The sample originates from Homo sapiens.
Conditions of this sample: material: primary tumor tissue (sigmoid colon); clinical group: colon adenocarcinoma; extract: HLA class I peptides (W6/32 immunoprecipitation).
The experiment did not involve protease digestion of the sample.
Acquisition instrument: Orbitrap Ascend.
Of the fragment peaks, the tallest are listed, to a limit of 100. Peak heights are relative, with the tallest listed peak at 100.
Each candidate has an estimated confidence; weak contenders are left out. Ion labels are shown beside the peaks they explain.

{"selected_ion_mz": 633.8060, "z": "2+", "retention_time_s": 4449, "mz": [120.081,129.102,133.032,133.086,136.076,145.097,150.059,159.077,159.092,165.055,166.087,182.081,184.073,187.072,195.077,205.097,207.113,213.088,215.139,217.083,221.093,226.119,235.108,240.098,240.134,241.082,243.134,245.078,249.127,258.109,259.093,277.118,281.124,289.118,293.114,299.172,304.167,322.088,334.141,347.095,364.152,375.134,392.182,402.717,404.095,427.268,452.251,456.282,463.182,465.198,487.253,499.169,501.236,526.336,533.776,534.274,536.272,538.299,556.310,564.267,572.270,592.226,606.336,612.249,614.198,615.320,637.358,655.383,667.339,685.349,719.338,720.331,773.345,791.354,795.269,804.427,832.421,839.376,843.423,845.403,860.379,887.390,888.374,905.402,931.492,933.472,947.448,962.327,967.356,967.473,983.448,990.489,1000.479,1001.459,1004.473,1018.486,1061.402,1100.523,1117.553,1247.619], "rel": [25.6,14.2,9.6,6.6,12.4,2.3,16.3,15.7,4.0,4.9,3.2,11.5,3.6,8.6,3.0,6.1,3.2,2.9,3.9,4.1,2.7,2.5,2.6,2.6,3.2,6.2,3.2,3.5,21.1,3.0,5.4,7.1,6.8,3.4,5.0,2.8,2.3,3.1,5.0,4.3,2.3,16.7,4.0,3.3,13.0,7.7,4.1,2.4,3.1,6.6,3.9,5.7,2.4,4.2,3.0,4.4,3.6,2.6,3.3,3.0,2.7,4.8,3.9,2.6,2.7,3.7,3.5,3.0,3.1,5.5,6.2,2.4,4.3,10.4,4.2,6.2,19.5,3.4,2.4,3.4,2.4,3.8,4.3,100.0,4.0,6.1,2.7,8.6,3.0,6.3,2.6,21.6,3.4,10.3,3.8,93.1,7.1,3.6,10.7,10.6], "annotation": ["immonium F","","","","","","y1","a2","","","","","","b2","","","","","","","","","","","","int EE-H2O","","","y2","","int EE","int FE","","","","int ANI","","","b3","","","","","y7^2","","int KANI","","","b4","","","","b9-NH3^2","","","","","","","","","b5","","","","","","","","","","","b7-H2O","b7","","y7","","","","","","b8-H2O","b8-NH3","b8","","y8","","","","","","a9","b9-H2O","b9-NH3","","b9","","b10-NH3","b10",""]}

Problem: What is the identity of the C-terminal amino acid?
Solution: M = methionine.

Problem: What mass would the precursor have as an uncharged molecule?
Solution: Subtract 1.00728 from the m/z and multiply the result by 2: 1265.597 Da.

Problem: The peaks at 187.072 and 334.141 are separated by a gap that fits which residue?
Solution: The gap comes to 147.069. The residue that fits is phenylalanine (F), residue mass 147.068.

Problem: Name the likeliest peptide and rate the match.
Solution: DAFEEKANIVM
Confidence in the match: 0.99